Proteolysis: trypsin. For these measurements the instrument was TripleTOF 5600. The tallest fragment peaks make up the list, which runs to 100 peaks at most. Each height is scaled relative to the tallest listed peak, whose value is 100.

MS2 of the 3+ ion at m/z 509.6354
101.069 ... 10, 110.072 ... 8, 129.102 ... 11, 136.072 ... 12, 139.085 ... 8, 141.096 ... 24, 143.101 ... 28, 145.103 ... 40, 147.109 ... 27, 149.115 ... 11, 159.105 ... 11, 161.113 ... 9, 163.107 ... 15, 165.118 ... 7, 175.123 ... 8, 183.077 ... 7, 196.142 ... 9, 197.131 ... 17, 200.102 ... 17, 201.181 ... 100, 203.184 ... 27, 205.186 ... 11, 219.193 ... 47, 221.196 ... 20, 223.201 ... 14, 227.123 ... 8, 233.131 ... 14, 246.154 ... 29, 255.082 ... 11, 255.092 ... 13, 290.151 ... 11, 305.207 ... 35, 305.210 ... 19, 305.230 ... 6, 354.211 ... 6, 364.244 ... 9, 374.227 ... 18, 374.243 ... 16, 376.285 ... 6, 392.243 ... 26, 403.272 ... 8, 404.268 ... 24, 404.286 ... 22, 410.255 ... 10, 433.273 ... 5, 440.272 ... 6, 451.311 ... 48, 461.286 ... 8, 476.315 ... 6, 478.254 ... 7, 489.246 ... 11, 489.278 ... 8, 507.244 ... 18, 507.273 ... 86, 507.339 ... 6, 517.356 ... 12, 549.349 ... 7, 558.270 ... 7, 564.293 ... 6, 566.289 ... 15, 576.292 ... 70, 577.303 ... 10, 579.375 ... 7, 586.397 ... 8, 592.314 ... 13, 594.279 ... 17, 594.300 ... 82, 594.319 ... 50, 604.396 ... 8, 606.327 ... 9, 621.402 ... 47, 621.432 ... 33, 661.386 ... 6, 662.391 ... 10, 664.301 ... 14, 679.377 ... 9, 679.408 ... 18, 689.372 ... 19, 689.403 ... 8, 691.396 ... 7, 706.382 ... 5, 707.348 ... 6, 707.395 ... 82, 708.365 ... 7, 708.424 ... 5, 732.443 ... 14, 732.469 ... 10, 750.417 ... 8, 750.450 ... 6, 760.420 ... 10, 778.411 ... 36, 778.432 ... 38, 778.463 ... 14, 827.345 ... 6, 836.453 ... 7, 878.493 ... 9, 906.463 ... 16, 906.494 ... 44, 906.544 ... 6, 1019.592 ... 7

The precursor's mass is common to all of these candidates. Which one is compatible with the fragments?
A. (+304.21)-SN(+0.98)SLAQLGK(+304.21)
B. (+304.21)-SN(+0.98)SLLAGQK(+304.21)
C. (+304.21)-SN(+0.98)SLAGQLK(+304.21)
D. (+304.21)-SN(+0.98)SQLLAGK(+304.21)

A, peptide (+304.21)-SN(+0.98)SLAQLGK(+304.21). Compare the matched b and y ions: 8 for A, 6 for B, 6 for C and 6 for D.

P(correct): 99%
Labelled peaks:
451.311 y1+
621.432 y3+
392.243 b1+
507.273 b2+
594.300 b3+
707.395 b4+
778.432 b5+
906.494 b6+
1019.592 b7+
604.396 y3-NH3+
732.443 y4-NH3+
576.292 b3-H2O+
689.372 b4-H2O+
760.420 b5-H2O+
364.244 a1+
878.493 a6+